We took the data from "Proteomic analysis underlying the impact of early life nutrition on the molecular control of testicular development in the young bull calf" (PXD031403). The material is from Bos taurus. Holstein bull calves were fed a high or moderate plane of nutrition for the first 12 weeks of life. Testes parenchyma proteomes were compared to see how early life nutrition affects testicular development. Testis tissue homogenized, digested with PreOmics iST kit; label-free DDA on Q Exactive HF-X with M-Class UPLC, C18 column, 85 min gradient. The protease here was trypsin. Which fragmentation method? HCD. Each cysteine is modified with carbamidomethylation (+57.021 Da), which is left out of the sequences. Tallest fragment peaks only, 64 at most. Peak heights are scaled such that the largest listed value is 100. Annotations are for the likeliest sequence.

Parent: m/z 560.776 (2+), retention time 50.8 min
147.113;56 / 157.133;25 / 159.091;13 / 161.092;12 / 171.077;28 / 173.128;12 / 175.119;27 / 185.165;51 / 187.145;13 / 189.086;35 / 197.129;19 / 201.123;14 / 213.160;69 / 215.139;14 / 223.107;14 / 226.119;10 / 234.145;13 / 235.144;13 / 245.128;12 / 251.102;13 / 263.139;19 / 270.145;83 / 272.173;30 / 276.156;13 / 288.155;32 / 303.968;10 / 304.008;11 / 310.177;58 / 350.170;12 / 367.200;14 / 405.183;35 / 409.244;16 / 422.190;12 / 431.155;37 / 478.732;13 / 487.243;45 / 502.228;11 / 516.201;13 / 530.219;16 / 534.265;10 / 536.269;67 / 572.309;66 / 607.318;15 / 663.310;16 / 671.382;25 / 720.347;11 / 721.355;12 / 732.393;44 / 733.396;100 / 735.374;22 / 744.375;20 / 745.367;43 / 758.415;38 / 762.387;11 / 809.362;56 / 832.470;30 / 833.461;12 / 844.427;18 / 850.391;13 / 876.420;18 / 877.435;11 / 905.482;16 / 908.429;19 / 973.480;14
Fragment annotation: 147.113 y1+, 245.128 b2+, 478.732 y8-NH3++, 487.243 y8++, 534.265 y4+, 663.310 y5+, 744.375 y6-H2O+, 745.367 y6-NH3+, 762.387 y6+, 876.420 y7+, 973.480 y8+
Leading candidate: FPNVECINK
Assignment confidence: confident
Close rivals: -
Mods: only the fixed ones; Explained intensity: 16%; Bond coverage: 6 of 8; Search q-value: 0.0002; Protein's organism: Bos taurus; Stretches of unproven order: C6-N8